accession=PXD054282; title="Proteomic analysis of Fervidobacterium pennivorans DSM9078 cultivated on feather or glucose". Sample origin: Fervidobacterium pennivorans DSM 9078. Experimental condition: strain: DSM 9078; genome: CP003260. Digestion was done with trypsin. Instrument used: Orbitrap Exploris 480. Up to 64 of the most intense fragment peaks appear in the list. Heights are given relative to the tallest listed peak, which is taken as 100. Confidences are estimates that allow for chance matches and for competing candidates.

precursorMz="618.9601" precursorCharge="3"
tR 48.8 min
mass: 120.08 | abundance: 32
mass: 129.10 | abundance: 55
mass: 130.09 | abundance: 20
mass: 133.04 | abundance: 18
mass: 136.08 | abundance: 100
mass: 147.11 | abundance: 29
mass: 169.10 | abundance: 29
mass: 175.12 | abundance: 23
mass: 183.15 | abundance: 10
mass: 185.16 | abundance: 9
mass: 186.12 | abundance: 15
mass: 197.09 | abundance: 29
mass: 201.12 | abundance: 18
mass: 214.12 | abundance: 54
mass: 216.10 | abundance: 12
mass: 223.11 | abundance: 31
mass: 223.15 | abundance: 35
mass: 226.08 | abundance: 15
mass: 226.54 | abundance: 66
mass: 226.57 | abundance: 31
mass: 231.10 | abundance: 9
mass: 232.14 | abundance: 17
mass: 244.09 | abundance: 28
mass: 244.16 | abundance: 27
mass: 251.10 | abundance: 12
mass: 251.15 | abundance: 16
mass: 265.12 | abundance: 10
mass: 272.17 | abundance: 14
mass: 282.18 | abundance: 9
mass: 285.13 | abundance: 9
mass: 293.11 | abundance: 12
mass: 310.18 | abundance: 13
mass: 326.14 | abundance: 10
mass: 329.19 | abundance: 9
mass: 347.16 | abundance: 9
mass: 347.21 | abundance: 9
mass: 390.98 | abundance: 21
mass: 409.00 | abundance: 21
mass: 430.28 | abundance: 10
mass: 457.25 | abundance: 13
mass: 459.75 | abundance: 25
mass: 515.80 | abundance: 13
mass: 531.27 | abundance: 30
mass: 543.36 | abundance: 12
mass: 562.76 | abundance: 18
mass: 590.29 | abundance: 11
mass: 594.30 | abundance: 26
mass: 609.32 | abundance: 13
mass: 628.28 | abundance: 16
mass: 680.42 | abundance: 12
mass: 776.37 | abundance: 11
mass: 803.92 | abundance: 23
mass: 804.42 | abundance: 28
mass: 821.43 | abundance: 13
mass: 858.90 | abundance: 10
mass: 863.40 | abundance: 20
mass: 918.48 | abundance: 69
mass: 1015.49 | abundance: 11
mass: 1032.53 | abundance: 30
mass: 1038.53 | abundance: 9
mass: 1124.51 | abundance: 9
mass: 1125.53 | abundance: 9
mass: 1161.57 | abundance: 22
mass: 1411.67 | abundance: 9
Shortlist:
1. VNETSYENPNIHFYK	0.99
Formula: C84H119N21O27 | Monoisotopic mass: 1853.8584 Da | Precursor error: +0.0 ppm | Explained intensity: 42% | Bond coverage: 10 of 14 | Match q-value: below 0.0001 | Protein's organism: Fervidobacterium pennivorans | Observed mass: 1853.858 Da | Specificity: one end was not made by the enzyme | Order not fixed by the main ion series: V1-N2, E3-T4, S5-Y6, N10-I11
Assigned peaks:
mass: 120.08 | abundance: 32 | assignment: imm F
mass: 129.10 | abundance: 55 | assignment: y1-H2O
mass: 130.09 | abundance: 20 | assignment: y1-NH3
mass: 133.04 | abundance: 18 | assignment: none
mass: 136.08 | abundance: 100 | assignment: imm Y
mass: 147.11 | abundance: 29 | assignment: y1
mass: 169.10 | abundance: 29 | assignment: none
mass: 175.12 | abundance: 23 | assignment: none
mass: 183.15 | abundance: 10 | assignment: none
mass: 185.16 | abundance: 9 | assignment: none
mass: 186.12 | abundance: 15 | assignment: a2
mass: 197.09 | abundance: 29 | assignment: b2-NH3
mass: 201.12 | abundance: 18 | assignment: none
mass: 214.12 | abundance: 54 | assignment: b2
mass: 216.10 | abundance: 12 | assignment: none
mass: 223.11 | abundance: 31 | assignment: none
mass: 223.15 | abundance: 35 | assignment: none
mass: 226.08 | abundance: 15 | assignment: none
mass: 226.54 | abundance: 66 | assignment: none
mass: 226.57 | abundance: 31 | assignment: none
mass: 231.10 | abundance: 9 | assignment: none
mass: 232.14 | abundance: 17 | assignment: none
mass: 244.09 | abundance: 28 | assignment: none
mass: 244.16 | abundance: 27 | assignment: none
mass: 251.10 | abundance: 12 | assignment: none
mass: 251.15 | abundance: 16 | assignment: none
mass: 265.12 | abundance: 10 | assignment: none
mass: 272.17 | abundance: 14 | assignment: none
mass: 282.18 | abundance: 9 | assignment: none
mass: 285.13 | abundance: 9 | assignment: none
mass: 293.11 | abundance: 12 | assignment: none
mass: 310.18 | abundance: 13 | assignment: y2
mass: 326.14 | abundance: 10 | assignment: b3-NH3
mass: 329.19 | abundance: 9 | assignment: none
mass: 347.16 | abundance: 9 | assignment: none
mass: 347.21 | abundance: 9 | assignment: none
mass: 390.98 | abundance: 21 | assignment: none
mass: 409.00 | abundance: 21 | assignment: none
mass: 430.28 | abundance: 10 | assignment: none
mass: 457.25 | abundance: 13 | assignment: y3
mass: 459.75 | abundance: 25 | assignment: y7^2+
mass: 515.80 | abundance: 13 | assignment: none
mass: 531.27 | abundance: 30 | assignment: none
mass: 543.36 | abundance: 12 | assignment: none
mass: 562.76 | abundance: 18 | assignment: none
mass: 590.29 | abundance: 11 | assignment: none
mass: 594.30 | abundance: 26 | assignment: y4
mass: 609.32 | abundance: 13 | assignment: none
mass: 628.28 | abundance: 16 | assignment: none
mass: 680.42 | abundance: 12 | assignment: none
mass: 776.37 | abundance: 11 | assignment: none
mass: 803.92 | abundance: 23 | assignment: none
mass: 804.42 | abundance: 28 | assignment: none
mass: 821.43 | abundance: 13 | assignment: y6
mass: 858.90 | abundance: 10 | assignment: none
mass: 863.40 | abundance: 20 | assignment: none
mass: 918.48 | abundance: 69 | assignment: y7
mass: 1015.49 | abundance: 11 | assignment: none
mass: 1032.53 | abundance: 30 | assignment: y8
mass: 1038.53 | abundance: 9 | assignment: none
mass: 1124.51 | abundance: 9 | assignment: none
mass: 1125.53 | abundance: 9 | assignment: none
mass: 1161.57 | abundance: 22 | assignment: y9
mass: 1411.67 | abundance: 9 | assignment: y11